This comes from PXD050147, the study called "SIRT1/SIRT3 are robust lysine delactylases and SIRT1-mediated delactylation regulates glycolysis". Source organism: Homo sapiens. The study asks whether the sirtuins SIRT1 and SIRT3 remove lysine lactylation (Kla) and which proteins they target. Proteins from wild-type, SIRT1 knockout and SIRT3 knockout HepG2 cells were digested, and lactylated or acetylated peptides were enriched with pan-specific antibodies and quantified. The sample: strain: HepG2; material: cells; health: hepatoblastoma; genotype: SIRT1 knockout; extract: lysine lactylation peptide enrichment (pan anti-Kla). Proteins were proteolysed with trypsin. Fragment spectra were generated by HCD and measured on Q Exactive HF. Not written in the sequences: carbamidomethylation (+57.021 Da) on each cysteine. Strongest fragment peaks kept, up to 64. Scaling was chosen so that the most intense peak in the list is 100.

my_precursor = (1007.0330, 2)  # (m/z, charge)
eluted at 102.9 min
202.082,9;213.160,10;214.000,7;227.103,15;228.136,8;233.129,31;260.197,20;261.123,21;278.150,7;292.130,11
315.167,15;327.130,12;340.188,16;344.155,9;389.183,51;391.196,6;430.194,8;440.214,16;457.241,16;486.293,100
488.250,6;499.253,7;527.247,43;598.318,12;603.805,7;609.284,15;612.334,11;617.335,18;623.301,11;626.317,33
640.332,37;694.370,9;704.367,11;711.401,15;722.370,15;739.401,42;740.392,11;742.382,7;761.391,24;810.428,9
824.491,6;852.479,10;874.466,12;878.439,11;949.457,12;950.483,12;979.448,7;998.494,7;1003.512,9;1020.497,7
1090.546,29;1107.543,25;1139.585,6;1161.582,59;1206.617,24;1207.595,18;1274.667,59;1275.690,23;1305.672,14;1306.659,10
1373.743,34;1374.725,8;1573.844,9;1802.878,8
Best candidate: LPDNK(+72.02)VIASELGSMPELK, probability 75%
Observed mass: 2012.051 Da
Peak identities: {"213.160": "internal-VI", "227.103": "internal-PE", "260.197": "y2", "315.167": "internal-NK(+72.02)", "327.130": "internal-PDN", "340.188": "internal-PEL", "389.183": "internal-LGSM", "430.194": "internal-DNK(+72.02)", "440.214": "b4", "486.293": "y4", "527.247": "internal-PDNK(+72.02)", "612.334": "a5", "617.335": "y5", "623.301": "b5-NH3", "626.317": "internal-PDNK(+72.02)V", "640.332": "b5", "704.367": "y6", "711.401": "a6", "722.370": "b6-NH3", "739.401": "b6", "761.391": "y7", "824.491": "a7", "852.479": "b7", "874.466": "y8", "950.483": "y17²⁺", "1003.512": "y9", "1090.546": "y10", "1139.585": "b10", "1161.582": "y11", "1274.667": "y12", "1373.743": "y13", "1573.844": "y14"}